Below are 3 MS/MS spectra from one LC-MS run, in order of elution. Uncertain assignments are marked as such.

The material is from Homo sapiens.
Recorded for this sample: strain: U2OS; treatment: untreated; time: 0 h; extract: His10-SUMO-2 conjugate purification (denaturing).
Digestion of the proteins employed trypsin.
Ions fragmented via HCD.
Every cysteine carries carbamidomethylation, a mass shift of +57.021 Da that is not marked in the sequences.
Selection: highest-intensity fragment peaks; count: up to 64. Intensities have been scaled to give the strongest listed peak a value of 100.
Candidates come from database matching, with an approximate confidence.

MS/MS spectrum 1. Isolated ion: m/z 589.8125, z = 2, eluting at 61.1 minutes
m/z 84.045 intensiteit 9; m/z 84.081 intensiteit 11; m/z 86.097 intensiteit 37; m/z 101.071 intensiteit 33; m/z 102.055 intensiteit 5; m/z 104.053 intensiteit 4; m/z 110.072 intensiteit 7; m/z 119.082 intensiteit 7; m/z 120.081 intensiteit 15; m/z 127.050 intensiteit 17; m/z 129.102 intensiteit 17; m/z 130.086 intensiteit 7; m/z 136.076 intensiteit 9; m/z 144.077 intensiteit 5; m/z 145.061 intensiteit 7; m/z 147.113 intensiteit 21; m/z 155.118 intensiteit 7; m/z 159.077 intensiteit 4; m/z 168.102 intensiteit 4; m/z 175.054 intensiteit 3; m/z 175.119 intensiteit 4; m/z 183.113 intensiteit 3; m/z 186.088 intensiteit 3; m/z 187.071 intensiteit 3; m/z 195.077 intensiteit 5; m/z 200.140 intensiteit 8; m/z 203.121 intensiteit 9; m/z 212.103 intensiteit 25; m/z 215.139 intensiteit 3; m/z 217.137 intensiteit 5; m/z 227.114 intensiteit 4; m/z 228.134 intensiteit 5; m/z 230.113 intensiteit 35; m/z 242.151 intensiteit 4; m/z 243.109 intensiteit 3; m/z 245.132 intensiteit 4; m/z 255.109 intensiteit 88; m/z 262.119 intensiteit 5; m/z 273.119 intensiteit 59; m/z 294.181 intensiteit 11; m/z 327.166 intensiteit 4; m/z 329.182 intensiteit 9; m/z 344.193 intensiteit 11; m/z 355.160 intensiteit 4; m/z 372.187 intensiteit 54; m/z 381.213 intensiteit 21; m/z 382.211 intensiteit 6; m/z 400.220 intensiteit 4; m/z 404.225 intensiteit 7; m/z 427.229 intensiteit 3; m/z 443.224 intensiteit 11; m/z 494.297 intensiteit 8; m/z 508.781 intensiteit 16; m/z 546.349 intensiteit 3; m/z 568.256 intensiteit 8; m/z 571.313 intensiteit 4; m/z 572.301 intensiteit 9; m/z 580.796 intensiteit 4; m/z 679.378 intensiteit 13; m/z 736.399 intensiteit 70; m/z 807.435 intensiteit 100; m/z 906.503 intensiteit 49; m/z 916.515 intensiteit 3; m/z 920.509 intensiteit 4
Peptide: [+43.0058]-TQVAGGQLSFK
Probability correct: 99%
Fragment annotation:
m/z 84.045 intensiteit 9 imm. Q-NH3; m/z 84.081 intensiteit 11 imm. K-NH3; m/z 86.097 intensiteit 37 imm. L/I; m/z 101.071 intensiteit 33 imm. Q; m/z 102.055 intensiteit 5 ?; m/z 104.053 intensiteit 4 ?; m/z 110.072 intensiteit 7 ?; m/z 119.082 intensiteit 7 ?; m/z 120.081 intensiteit 15 imm. F; m/z 127.050 intensiteit 17 ?; m/z 129.102 intensiteit 17 y_1-H2O; m/z 130.086 intensiteit 7 y_1-NH3; m/z 136.076 intensiteit 9 ?; m/z 144.077 intensiteit 5 ?; m/z 145.061 intensiteit 7 b_1; m/z 147.113 intensiteit 21 y_1; m/z 155.118 intensiteit 7 ?; m/z 159.077 intensiteit 4 ?; m/z 168.102 intensiteit 4 ?; m/z 175.054 intensiteit 3 ?; m/z 175.119 intensiteit 4 ?; m/z 183.113 intensiteit 3 ?; m/z 186.088 intensiteit 3 int GQ; m/z 187.071 intensiteit 3 ?; m/z 195.077 intensiteit 5 ?; m/z 200.140 intensiteit 8 int QV-CO; m/z 203.121 intensiteit 9 ?; m/z 212.103 intensiteit 25 ?; m/z 215.139 intensiteit 3 ?; m/z 217.137 intensiteit 5 ?; m/z 227.114 intensiteit 4 ?; m/z 228.134 intensiteit 5 int QV; m/z 230.113 intensiteit 35 ?; m/z 242.151 intensiteit 4 int QL; m/z 243.109 intensiteit 3 int GGQ; m/z 245.132 intensiteit 4 ?; m/z 255.109 intensiteit 88 b_2-H2O; m/z 262.119 intensiteit 5 ?; m/z 273.119 intensiteit 59 b_2; m/z 294.181 intensiteit 11 y_2; m/z 327.166 intensiteit 4 ?; m/z 329.182 intensiteit 9 int QLS; m/z 344.193 intensiteit 11 a_3; m/z 355.160 intensiteit 4 b_3-NH3; m/z 372.187 intensiteit 54 b_3; m/z 381.213 intensiteit 21 y_3; m/z 382.211 intensiteit 6 ?; m/z 400.220 intensiteit 4 ?; m/z 404.225 intensiteit 7 y_8++; m/z 427.229 intensiteit 3 ?; m/z 443.224 intensiteit 11 b_4; m/z 494.297 intensiteit 8 y_4; m/z 508.781 intensiteit 16 y_10-H2O++; m/z 546.349 intensiteit 3 ?; m/z 568.256 intensiteit 8 ?; m/z 571.313 intensiteit 4 ?; m/z 572.301 intensiteit 9 ?; m/z 580.796 intensiteit 4 ?; m/z 679.378 intensiteit 13 y_6; m/z 736.399 intensiteit 70 y_7; m/z 807.435 intensiteit 100 y_8; m/z 906.503 intensiteit 49 y_9; m/z 916.515 intensiteit 3 ?; m/z 920.509 intensiteit 4 ?

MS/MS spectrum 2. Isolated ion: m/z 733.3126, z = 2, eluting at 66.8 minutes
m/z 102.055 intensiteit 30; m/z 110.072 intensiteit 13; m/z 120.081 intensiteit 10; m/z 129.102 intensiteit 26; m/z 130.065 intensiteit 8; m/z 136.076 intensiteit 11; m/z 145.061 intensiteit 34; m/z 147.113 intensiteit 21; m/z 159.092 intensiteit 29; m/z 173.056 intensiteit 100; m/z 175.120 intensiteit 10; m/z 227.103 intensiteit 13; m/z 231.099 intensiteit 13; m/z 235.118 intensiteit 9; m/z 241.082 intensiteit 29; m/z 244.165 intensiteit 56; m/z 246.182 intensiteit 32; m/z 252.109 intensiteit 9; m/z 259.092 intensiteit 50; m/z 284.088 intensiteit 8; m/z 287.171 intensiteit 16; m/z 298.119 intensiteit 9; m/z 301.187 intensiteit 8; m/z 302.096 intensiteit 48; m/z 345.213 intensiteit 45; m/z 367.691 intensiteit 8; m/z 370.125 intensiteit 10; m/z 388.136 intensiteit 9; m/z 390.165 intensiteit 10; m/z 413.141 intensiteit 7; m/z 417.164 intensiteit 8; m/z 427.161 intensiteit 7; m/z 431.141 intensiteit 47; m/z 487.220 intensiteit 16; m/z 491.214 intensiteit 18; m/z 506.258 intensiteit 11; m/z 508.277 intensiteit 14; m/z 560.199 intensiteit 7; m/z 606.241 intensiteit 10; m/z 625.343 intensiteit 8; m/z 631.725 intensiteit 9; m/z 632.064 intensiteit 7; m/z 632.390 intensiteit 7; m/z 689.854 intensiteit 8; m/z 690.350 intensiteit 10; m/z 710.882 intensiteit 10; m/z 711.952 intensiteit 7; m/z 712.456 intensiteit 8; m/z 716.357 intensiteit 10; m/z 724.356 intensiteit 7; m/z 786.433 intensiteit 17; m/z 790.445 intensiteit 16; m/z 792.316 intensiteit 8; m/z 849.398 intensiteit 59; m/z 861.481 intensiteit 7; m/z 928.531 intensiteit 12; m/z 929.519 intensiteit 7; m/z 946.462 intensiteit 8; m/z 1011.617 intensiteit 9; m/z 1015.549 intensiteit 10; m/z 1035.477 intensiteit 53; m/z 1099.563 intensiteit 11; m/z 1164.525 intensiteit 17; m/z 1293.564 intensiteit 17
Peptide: [+43.0058]-EEEWDPEYTPK
Probability correct: 99%
Fragment annotation:
m/z 102.055 intensiteit 30 imm. E; m/z 110.072 intensiteit 13 ?; m/z 120.081 intensiteit 10 ?; m/z 129.102 intensiteit 26 y_1-H2O; m/z 130.065 intensiteit 8 ?; m/z 136.076 intensiteit 11 imm. Y; m/z 145.061 intensiteit 34 a_1; m/z 147.113 intensiteit 21 y_1; m/z 159.092 intensiteit 29 imm. W; m/z 173.056 intensiteit 100 b_1; m/z 175.120 intensiteit 10 ?; m/z 227.103 intensiteit 13 int PE; m/z 231.099 intensiteit 13 int EE-CO; m/z 235.118 intensiteit 9 ?; m/z 241.082 intensiteit 29 int EE-H2O; m/z 244.165 intensiteit 56 y_2; m/z 246.182 intensiteit 32 ?; m/z 252.109 intensiteit 9 ?; m/z 259.092 intensiteit 50 int EE; m/z 284.088 intensiteit 8 b_2-H2O; m/z 287.171 intensiteit 16 ?; m/z 298.119 intensiteit 9 ?; m/z 301.187 intensiteit 8 ?; m/z 302.096 intensiteit 48 b_2; m/z 345.213 intensiteit 45 y_3; m/z 367.691 intensiteit 8 y_6++; m/z 370.125 intensiteit 10 ?; m/z 388.136 intensiteit 9 ?; m/z 390.165 intensiteit 10 int PEY; m/z 413.141 intensiteit 7 ?; m/z 417.164 intensiteit 8 ?; m/z 427.161 intensiteit 7 ?; m/z 431.141 intensiteit 47 b_3; m/z 487.220 intensiteit 16 ?; m/z 491.214 intensiteit 18 int PEYT; m/z 506.258 intensiteit 11 ?; m/z 508.277 intensiteit 14 y_4; m/z 560.199 intensiteit 7 int EEWD; m/z 606.241 intensiteit 10 ?; m/z 625.343 intensiteit 8 ?; m/z 631.725 intensiteit 9 ?; m/z 632.064 intensiteit 7 ?; m/z 632.390 intensiteit 7 ?; m/z 689.854 intensiteit 8 ?; m/z 690.350 intensiteit 10 ?; m/z 710.882 intensiteit 10 ?; m/z 711.952 intensiteit 7 ?; m/z 712.456 intensiteit 8 ?; m/z 716.357 intensiteit 10 y_6-H2O; m/z 724.356 intensiteit 7 ?; m/z 786.433 intensiteit 17 ?; m/z 790.445 intensiteit 16 ?; m/z 792.316 intensiteit 8 ?; m/z 849.398 intensiteit 59 y_7; m/z 861.481 intensiteit 7 ?; m/z 928.531 intensiteit 12 ?; m/z 929.519 intensiteit 7 ?; m/z 946.462 intensiteit 8 ?; m/z 1011.617 intensiteit 9 ?; m/z 1015.549 intensiteit 10 ?; m/z 1035.477 intensiteit 53 y_8; m/z 1099.563 intensiteit 11 ?; m/z 1164.525 intensiteit 17 y_9; m/z 1293.564 intensiteit 17 y_10

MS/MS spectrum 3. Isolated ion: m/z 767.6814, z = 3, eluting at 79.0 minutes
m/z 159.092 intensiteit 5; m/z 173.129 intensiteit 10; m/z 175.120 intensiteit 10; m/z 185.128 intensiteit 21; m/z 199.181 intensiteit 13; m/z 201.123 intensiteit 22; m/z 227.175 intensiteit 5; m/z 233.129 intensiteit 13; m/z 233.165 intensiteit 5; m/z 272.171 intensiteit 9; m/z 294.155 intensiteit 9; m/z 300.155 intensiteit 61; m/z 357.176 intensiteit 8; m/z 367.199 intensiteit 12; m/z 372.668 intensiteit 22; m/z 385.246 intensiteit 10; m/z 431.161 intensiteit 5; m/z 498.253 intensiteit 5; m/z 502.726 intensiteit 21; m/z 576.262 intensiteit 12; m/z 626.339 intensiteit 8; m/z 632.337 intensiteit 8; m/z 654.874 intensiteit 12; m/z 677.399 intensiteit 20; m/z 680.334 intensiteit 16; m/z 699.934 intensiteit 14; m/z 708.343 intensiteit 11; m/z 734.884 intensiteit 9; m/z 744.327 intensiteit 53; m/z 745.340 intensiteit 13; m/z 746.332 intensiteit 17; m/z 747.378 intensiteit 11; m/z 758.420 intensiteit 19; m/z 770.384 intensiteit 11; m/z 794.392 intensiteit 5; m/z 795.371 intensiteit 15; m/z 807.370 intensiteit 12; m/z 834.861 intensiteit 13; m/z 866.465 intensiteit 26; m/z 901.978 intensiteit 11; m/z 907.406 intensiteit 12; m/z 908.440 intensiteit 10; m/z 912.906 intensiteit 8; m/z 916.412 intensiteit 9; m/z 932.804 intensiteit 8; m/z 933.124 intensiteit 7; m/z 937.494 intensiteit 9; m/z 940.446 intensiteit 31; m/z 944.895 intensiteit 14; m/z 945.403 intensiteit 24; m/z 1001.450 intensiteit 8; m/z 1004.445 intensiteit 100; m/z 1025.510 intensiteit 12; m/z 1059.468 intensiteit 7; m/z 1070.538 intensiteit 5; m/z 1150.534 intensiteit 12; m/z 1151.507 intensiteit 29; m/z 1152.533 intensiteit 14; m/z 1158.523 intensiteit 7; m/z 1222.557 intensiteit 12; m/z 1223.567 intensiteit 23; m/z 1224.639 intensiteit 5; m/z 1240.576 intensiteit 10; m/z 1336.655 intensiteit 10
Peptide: LADLGYGCGTAAFPYPMM[+15.9949]HGR
Probability correct: 60%
Runners-up: LADLGYGCGTAAFPYPM[+15.9949]MHGR (prob. 35%)
The peaks do not settle the modification site.
Fragment annotation for the first candidate:
m/z 159.092 intensiteit 5 ?; m/z 173.129 intensiteit 10 ?; m/z 175.120 intensiteit 10 y_1; m/z 185.128 intensiteit 21 b_2; m/z 199.181 intensiteit 13 ?; m/z 201.123 intensiteit 22 ?; m/z 227.175 intensiteit 5 ?; m/z 233.129 intensiteit 13 ?; m/z 233.165 intensiteit 5 ?; m/z 272.171 intensiteit 9 ?; m/z 294.155 intensiteit 9 ?; m/z 300.155 intensiteit 61 b_3; m/z 357.176 intensiteit 8 int ADLG; m/z 367.199 intensiteit 12 ?; m/z 372.668 intensiteit 22 y_6++; m/z 385.246 intensiteit 10 ?; m/z 431.161 intensiteit 5 ?; m/z 498.253 intensiteit 5 ?; m/z 502.726 intensiteit 21 y_8++; m/z 576.262 intensiteit 12 y_9++; m/z 626.339 intensiteit 8 ?; m/z 632.337 intensiteit 8 ?; m/z 654.874 intensiteit 12 ?; m/z 677.399 intensiteit 20 ?; m/z 680.334 intensiteit 16 y_6-CH4SO; m/z 699.934 intensiteit 14 ?; m/z 708.343 intensiteit 11 ?; m/z 734.884 intensiteit 9 ?; m/z 744.327 intensiteit 53 y_6; m/z 745.340 intensiteit 13 ?; m/z 746.332 intensiteit 17 ?; m/z 747.378 intensiteit 11 ?; m/z 758.420 intensiteit 19 ?; m/z 770.384 intensiteit 11 ?; m/z 794.392 intensiteit 5 ?; m/z 795.371 intensiteit 15 ?; m/z 807.370 intensiteit 12 ?; m/z 834.861 intensiteit 13 y_15++; m/z 866.465 intensiteit 26 ?; m/z 901.978 intensiteit 11 ?; m/z 907.406 intensiteit 12 b_9; m/z 908.440 intensiteit 10 ?; m/z 912.906 intensiteit 8 y_17-CH4SO++; m/z 916.412 intensiteit 9 ?; m/z 932.804 intensiteit 8 ?; m/z 933.124 intensiteit 7 ?; m/z 937.494 intensiteit 9 ?; m/z 940.446 intensiteit 31 y_8-CH4SO; m/z 944.895 intensiteit 14 y_17++; m/z 945.403 intensiteit 24 y_17++ isotope; m/z 1001.450 intensiteit 8 y_18++; m/z 1004.445 intensiteit 100 y_8; m/z 1025.510 intensiteit 12 ?; m/z 1059.468 intensiteit 7 ?; m/z 1070.538 intensiteit 5 ?; m/z 1150.534 intensiteit 12 b_12; m/z 1151.507 intensiteit 29 y_9; m/z 1152.533 intensiteit 14 ?; m/z 1158.523 intensiteit 7 ?; m/z 1222.557 intensiteit 12 y_10; m/z 1223.567 intensiteit 23 ?; m/z 1224.639 intensiteit 5 ?; m/z 1240.576 intensiteit 10 ?; m/z 1336.655 intensiteit 10 ?